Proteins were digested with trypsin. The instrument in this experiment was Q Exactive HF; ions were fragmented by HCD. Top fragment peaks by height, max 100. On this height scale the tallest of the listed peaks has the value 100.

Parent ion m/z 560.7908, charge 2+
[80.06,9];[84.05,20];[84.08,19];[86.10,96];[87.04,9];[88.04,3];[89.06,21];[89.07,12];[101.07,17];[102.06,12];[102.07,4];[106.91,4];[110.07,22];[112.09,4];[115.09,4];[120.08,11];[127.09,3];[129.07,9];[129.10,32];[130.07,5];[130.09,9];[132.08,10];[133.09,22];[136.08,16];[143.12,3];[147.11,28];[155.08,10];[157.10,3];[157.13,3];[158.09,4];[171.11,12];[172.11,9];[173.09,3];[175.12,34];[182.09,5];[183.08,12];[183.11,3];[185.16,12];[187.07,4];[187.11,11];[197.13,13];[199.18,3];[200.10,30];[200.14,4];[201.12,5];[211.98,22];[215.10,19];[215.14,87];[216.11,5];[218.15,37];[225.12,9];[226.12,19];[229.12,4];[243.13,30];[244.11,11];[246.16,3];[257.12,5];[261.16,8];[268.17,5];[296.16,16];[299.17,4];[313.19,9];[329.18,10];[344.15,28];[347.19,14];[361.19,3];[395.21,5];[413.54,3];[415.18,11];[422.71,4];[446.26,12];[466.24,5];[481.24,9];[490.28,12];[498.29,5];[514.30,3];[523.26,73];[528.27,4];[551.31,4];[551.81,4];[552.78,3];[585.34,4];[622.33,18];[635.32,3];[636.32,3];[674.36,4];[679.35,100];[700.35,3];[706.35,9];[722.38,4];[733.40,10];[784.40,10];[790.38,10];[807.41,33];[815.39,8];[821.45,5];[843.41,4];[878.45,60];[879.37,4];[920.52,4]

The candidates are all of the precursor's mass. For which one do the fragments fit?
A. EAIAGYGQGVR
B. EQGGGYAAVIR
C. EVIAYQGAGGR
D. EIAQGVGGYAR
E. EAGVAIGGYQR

D; EIAQGVGGYAR.

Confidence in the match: 99%
Interpreted peaks:
84.05: imm. E-H2O
86.10: imm. L/I
101.07: imm. Q
102.06: a1
112.09: imm. R-NH3
129.10: int GV-CO
136.08: imm. Y
157.10: int GV
158.09: y1-NH3
172.11: int AQ-CO
175.12: y1
200.10: int AQ
215.14: a2
225.12: b2-H2O
243.13: b2
246.16: y2
257.12: int AQG
296.16: b3-H2O
313.19: int IAQ
466.24: y4
481.24: b5-H2O
523.26: y5
622.33: y6
679.35: y7
790.38: y8-NH3
807.41: y8
878.45: y9